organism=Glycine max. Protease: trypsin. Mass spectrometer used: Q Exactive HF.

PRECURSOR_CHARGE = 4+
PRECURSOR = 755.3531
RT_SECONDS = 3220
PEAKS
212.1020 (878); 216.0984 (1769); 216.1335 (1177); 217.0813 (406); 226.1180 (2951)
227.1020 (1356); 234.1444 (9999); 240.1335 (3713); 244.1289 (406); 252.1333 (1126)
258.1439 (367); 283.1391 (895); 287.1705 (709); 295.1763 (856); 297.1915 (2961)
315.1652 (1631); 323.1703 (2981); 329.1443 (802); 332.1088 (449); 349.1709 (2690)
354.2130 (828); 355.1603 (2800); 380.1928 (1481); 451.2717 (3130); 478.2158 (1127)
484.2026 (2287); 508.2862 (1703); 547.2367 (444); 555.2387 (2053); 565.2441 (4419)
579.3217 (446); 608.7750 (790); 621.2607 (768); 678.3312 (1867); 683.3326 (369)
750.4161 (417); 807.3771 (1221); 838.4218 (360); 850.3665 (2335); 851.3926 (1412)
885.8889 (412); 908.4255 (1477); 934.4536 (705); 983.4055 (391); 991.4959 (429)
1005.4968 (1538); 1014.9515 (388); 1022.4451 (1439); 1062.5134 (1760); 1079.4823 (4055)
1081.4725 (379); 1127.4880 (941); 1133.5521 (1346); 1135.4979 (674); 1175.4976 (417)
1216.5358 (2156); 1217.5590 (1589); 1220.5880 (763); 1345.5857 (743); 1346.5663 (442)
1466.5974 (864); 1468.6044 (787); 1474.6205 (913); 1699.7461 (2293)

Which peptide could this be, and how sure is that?
1) VSAGPGPAKPEQEAPQEEHGNTEISEDSK (confidence 99%)

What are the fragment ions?
212.1020 [internal GPG] | 216.0984 [internal NT] | 216.1335 [y2-H2O] | 217.0813 [internal SE] | 226.1180 [internal PQ] | 227.1020 [internal PE] | 234.1444 [y2] | 240.1335 [b3-H2O] | 252.1333 [internal PGP] | 258.1439 [b3] | 283.1391 [internal AGPG] | 287.1705 [a4] | 297.1915 [internal PAK] | 315.1652 [b4] | 323.1703 [internal PGPA] | 329.1443 [internal QEA] | 332.1088 [internal SED] | 349.1709 [y3] | 354.2130 [internal GPAK] | 355.1603 [internal PEQ] | 478.2158 [y4] | 484.2026 [internal PEQE] | 547.2367 [y5-H2O] | 555.2387 [internal PEQEA] | 565.2441 [y5] | 608.7750 [y11 2+] | 621.2607 [internal PQEEH] | 678.3312 [y6] | 807.3771 [y7] | 850.3665 [y15 2+] | 885.8889 [y16 2+] | 908.4255 [y8] | 1079.4823 [y10] | 1127.4880 [y20 2+] | 1216.5358 [y11] | 1345.5857 [y12] | 1474.6205 [y13] | 1699.7461 [y15]